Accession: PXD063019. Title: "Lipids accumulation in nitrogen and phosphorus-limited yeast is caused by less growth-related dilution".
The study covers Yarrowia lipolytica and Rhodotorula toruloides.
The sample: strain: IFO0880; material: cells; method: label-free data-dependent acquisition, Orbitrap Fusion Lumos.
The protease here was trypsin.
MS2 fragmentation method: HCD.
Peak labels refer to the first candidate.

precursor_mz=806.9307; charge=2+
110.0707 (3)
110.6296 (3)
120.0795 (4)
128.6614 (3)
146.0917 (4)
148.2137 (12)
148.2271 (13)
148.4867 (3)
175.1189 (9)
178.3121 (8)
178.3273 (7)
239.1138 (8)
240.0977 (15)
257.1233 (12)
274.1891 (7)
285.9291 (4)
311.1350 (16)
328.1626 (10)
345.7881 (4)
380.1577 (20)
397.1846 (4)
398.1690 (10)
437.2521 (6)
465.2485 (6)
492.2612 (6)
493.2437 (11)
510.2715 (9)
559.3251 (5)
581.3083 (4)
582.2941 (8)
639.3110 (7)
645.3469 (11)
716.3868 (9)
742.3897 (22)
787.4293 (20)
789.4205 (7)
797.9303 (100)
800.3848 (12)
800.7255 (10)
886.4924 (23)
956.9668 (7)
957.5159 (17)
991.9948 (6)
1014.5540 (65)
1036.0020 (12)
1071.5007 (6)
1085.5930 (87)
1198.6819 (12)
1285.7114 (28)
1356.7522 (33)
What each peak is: y1 +R 175.12 | y2 +V 274.19 | y3 +Y 437.25 | y5 +AH 645.35 | y6 +A 716.39 | y7 +A 787.43 | y8 +V 886.49 | y9 +A 957.52 | y10 +G 1014.55 | y11 +A 1085.59 | y12 +I 1198.68 | y13 +S 1285.71 | y14 +A 1356.75 | b2 +QQ 257.12 | b3 +A 328.16 | b2-H2O 239.11 | b2-NH3 240.10 | b3-NH3 311.14 | b4-H2O 397.18 | b4-NH3 398.17 | b5-H2O 510.27 | b6-H2O 581.31 | b6-NH3 582.29 | b7-NH3 639.31 | prec-H2O++ 797.93 | immonium H 110.07
Peptide: QQASIAGAVAAAHYVR
Confidence: 99%
Mods: none; Elemental formula: C70H113N23O21; Theoretical neutral mass: 1611.8481 Da; Intensity explained: 73%; Measured neutral mass: 1611.847 Da